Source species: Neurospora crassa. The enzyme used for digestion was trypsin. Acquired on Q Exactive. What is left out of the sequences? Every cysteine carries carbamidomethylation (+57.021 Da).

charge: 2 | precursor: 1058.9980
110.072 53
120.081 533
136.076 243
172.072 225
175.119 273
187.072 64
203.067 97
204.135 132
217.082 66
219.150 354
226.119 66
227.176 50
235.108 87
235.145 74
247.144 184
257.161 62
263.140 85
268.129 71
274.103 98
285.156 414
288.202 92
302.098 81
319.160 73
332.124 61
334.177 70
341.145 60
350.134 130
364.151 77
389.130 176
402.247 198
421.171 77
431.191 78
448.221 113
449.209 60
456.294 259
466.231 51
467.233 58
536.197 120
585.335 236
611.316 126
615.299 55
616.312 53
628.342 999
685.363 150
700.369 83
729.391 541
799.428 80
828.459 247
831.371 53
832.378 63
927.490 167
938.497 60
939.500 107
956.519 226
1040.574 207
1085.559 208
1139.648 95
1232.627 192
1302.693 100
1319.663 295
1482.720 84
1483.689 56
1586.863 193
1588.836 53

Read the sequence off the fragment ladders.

The precursor is at m/z 1058.9980, its charge is 2+, and its neutral mass is 2115.981 Da.

y series, reading in from the C-terminus, initial value water plus a proton (19.018):
y1 175.119: +156.101 = R
y2 288.202: +113.083 = L/I
y3 402.247: +114.045 = N
y5 628.342: +226.095 = a gap consistent with E + P
y6 729.391: +101.049 = T
y7 828.459: +99.068 = V
y8 956.519: +128.060 = Q
y9 1085.559: +129.040 = E
y10 1232.627: +147.068 = F
y11 1319.663: +87.036 = S
y12 1482.720: +163.057 = Y
Gap between the last y ion and the whole peptide (MH+): 634.27 = an unassigned stretch

From a start of one proton (1.007), the b ions read from the N-terminal end:
b2 247.144: +246.137 = a gap consistent with F + V
b3 334.177: +87.033 = S

The complement of y 1482.720 lies 301.10 from b 334.177: a gap consistent with D + W

The steps fix [gap 246.137]S[gap 301.10]YSFEQVT[gap 226.095]NLR, where a mass stands for residues that they leave open. L is written for L/I.

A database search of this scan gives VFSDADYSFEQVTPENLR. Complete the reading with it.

246.137: VF, 246.137 by calculation
301.10: DAD, 301.091 by calculation
226.095: PE, 226.095 by calculation
Whole peptide: calculated 2115.975 Da, measured 2115.981.

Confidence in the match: near certain, 99%
Peaks accounted for:
175.12 → y1
288.20 → y2
402.25 → y3
628.34 → y5
729.39 → y6
828.46 → y7
956.52 → y8
1085.56 → y9
1232.63 → y10
1319.66 → y11
1482.72 → y12
247.14 → b2
334.18 → b3
611.32 → y5-NH3
939.50 → y8-NH3
431.19 → b4-H2O
219.15 → a2
187.07 → internal-DA
203.07 → internal-SD
235.11 → internal-FS
274.10 → internal-SDA
302.10 → internal-DAD
332.12 → internal-FSD-H2O
341.15 → internal-PEN
350.13 → internal-FSD
364.15 → internal-SFE
389.13 → internal-SDAD
421.17 → internal-FSDA
120.08 → Imm-F
136.08 → Imm-Y